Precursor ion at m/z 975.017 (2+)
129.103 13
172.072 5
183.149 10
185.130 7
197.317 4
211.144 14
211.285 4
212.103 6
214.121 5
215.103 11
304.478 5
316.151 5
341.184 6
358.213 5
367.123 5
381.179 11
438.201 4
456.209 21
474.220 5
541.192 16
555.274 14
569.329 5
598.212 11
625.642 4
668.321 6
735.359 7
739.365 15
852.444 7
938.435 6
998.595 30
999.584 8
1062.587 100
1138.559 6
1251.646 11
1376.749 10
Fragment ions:
y1-H2O: 129.10
internal IP-CO: 183.15
internal IA: 185.13
internal IP: 211.14
internal VN: 214.12
b2: 215.10
b3: 316.15
y3: 381.18
b5-H2O: 456.21
b5: 474.22
b6-H2O: 555.27
internal PLIASS: 569.33
y6: 668.32
y7: 739.37
y8: 852.44
y10-CH4SO: 998.60
y10: 1062.59
y13: 1376.75
Candidate: DVTGTVNSIPLIASSIM(ox)SK (0.99)
Mods: oxidation on M17; Share of listed intensity explained: 72%; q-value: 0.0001; Source protein: Pyrimidine-nucleoside phosphorylase (pdp, P39142); Organism: Bacillus subtilis; Precursor neutral mass: 1948.019 Da

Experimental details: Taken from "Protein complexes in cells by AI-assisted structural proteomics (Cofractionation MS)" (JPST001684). Origin (species): Bacillus subtilis subsp. subtilis str. 168. Conditions of this sample: strain: 168. Digestion was done with trypsin. Spectrometer: Q Exactive.